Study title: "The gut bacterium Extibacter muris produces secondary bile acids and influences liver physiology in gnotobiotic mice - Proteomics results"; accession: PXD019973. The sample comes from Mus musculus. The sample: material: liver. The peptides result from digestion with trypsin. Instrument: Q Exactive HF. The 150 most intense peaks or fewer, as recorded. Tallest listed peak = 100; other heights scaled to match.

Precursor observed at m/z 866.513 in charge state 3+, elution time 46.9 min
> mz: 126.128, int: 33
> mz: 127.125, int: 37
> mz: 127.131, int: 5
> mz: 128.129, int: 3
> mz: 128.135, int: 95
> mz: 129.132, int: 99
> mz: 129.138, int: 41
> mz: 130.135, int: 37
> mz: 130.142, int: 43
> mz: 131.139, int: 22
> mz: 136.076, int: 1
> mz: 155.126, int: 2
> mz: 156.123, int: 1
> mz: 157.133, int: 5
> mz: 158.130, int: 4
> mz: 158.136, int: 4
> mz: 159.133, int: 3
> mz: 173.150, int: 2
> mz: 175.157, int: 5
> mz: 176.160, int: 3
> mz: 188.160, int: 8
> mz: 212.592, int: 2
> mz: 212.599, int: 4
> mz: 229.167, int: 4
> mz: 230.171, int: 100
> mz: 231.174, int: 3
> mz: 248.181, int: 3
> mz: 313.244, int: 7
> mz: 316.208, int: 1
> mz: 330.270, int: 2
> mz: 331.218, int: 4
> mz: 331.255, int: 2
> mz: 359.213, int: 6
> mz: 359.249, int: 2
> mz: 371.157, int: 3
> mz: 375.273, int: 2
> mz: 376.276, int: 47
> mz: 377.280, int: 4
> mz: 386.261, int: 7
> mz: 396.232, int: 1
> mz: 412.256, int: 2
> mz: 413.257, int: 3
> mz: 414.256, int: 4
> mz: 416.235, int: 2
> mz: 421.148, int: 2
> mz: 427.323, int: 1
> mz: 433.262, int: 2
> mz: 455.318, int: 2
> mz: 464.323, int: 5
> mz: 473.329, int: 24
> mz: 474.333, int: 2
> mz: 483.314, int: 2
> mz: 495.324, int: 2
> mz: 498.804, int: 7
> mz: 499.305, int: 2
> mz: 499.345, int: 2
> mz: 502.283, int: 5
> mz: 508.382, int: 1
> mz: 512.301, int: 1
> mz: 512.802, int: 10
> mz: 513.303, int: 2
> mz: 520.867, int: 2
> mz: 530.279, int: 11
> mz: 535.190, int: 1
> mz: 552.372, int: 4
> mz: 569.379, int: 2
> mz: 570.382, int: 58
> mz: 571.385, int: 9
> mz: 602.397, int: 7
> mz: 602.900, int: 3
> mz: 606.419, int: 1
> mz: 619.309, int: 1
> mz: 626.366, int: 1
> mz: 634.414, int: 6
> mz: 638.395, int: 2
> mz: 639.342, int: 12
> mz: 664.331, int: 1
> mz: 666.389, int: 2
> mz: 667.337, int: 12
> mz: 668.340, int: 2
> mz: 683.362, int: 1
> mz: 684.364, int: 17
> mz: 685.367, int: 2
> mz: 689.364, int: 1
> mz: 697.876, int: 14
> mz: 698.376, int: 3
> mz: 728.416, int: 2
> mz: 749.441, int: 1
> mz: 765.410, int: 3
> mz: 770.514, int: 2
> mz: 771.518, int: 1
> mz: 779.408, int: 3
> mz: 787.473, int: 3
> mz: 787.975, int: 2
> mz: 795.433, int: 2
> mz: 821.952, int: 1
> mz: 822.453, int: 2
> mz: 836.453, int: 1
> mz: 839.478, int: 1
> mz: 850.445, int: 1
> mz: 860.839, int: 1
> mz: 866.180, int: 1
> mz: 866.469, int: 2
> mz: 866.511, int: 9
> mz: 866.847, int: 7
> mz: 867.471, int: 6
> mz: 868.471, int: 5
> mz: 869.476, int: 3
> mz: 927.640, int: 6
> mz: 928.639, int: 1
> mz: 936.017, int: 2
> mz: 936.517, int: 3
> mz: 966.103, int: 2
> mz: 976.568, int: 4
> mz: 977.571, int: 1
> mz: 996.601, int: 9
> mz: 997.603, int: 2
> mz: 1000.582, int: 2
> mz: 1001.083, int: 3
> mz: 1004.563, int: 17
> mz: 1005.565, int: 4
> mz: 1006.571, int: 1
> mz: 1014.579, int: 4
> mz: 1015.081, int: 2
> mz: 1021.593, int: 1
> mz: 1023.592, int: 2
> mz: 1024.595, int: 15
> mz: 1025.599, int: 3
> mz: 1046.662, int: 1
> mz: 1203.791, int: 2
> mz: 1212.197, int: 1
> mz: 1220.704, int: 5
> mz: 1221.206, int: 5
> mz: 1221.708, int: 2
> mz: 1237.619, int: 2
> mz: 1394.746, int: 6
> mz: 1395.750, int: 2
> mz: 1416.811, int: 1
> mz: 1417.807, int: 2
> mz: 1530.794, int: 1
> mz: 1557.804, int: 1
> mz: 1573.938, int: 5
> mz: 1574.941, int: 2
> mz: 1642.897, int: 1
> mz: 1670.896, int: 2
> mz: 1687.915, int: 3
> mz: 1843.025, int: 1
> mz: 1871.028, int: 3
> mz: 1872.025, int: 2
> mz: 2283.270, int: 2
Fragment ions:
y1 +K[TMT6plex]: 376.28
y2 +P: 473.33
y3 +P: 570.38
y4 +K[TMT6plex]: 927.64
y4(2+): 464.32
y5(2+) +L: 520.87
y6 +Y: 1203.79
y6(2+): 602.40
y10: 1573.94
y10(2+): 787.47
y11(2+) +K[TMT6plex]: 966.10
b1 +[TMT6plex]-E: 359.21
b2 +G: 416.24
b3 +N: 530.28
b4 +H: 667.34
b5 +K[TMT6plex]: 1024.60
b5(2+): 512.80
b9: 1394.75
b9(2+): 697.88
b10 +Y: 1557.80
b10(2+): 779.41
b11 +L: 1670.90
b12(2+) +K[TMT6plex]: 1014.58
y1-NH3: 359.25
y2-H2O: 455.32
y3-H2O: 552.37
b9-NH3(2+): 689.36
a1: 331.22
a3: 502.28
a4: 639.34
a5: 996.60
a11: 1642.90
precursor-NH3(3+): 860.84
precursor(3+): 866.51
int. PGTD: 371.16
int. HK[TMT6plex]: 495.32
int. YLK[TMT6plex]: 634.41
int. GNHK[TMT6plex]: 666.39
int. DYLK[TMT6plex]: 749.44
immonium Y: 136.08
cleaved tag: 230.17
reporter: 126.13
reporter: 127.13
reporter: 127.13
reporter: 128.13
reporter: 128.14
reporter: 129.13
reporter: 129.14
reporter: 130.14
reporter: 130.14
reporter: 131.14
cleaved tag iso1: 231.17
y1 iso1: 377.28
y2 iso1: 474.33
b5(2+) iso1: 513.30
y3 iso1: 571.39
y6(2+) iso1: 602.90
b4 iso1: 668.34
b9(2+) iso1: 698.38
y10(2+) iso1: 787.98
precursor(3+) iso1: 866.85
y4 iso1: 928.64
a5 iso1: 997.60
b12(2+) iso1: 1015.08
b5 iso1: 1025.60
b9 iso1: 1395.75
y10 iso1: 1574.94
Best candidate: [TMT6plex]-EGNHK[TMT6plex]PGTDYLK[TMT6plex]PPK[TMT6plex]
Probability correct: 99%
Calculated mass: 2596.5148 Da | Intensity explained: 80% | Source protein: Arginase-1 (Arg1, Q61176) | Position in protein: 309-323 | Taxon: Mus musculus | Neutral mass: 2596.517 Da | Order not fixed by the main ion series: P6-D9